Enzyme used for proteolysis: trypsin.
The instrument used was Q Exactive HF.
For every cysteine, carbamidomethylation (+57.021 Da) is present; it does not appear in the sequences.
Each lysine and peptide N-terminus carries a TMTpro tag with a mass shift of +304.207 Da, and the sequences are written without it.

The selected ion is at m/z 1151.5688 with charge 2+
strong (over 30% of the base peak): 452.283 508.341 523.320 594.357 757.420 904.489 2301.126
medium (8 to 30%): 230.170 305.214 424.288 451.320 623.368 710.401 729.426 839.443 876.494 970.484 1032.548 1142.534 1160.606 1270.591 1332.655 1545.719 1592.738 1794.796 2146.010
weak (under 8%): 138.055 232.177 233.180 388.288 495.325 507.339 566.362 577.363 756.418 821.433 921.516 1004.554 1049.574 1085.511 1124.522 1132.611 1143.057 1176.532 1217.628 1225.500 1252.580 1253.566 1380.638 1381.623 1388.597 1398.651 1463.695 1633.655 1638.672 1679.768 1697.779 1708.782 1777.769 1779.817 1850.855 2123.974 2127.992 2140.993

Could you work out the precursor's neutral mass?
Multiplying (m/z − 1.00728) by 2 gives a neutral mass of 2301.123 Da.

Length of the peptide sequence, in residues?
Length: 15 residues.

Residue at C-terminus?
K (lysine).

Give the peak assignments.
m/z 451.32: y1 +K
m/z 508.34: y2 +G
m/z 623.37: y3 +N(deam)
m/z 710.40: y4 +S
m/z 839.44: y5 +E
m/z 970.48: y6 +M
m/z 1085.51: y7 +D
m/z 1142.53: y8 +G
m/z 1270.59: y9 +Q
m/z 1398.65: y10 +Q
m/z 1545.72: y11 +F
m/z 1708.78: y12 +Y
m/z 1779.82: y13 +A
m/z 1850.86: y14 +A
m/z 452.28: b1 +F
m/z 523.32: b2 +A
m/z 594.36: b3 +A
m/z 757.42: b4 +Y
m/z 904.49: b5 +F
m/z 1032.55: b6 +Q
m/z 1160.61: b7 +Q
m/z 1217.63: b8 +G
m/z 1332.66: b9 +D
m/z 1463.70: b10 +M
m/z 1592.74: b11 +E
m/z 1679.77: b12 +S
m/z 1794.80: b13 +N(deam)
m/z 821.43: y5-H2O
m/z 1124.52: y8-H2O
m/z 1252.58: y9-H2O
m/z 1253.57: y9-NH3
m/z 1380.64: y10-H2O
m/z 1381.62: y10-NH3
m/z 1777.77: b13-NH3
m/z 424.29: a1
m/z 495.33: a2
m/z 566.36: a3
m/z 729.43: a4
m/z 876.49: a5
m/z 1004.55: a6
m/z 1132.61: a7
m/z 1143.06: p-NH3^2
m/z 305.21: intact tag

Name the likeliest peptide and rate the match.
FAAYFQQGDMESN(deam)GK (0.99)

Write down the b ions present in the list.
b1, b2, b3, b4, b5, b6, b7, b8, b9, b10, b11, b12 and b13.

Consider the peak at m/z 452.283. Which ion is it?
The peak at m/z 452.283 is the ion b1, which here means the first residue (F), charge 1+.

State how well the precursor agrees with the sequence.
With a calculated m/z of 1151.5689, the error comes to -0.1 ppm.

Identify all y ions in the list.
y1, y2, y3, y4, y5, y6, y7, y8, y9, y10, y11, y12, y13 and y14.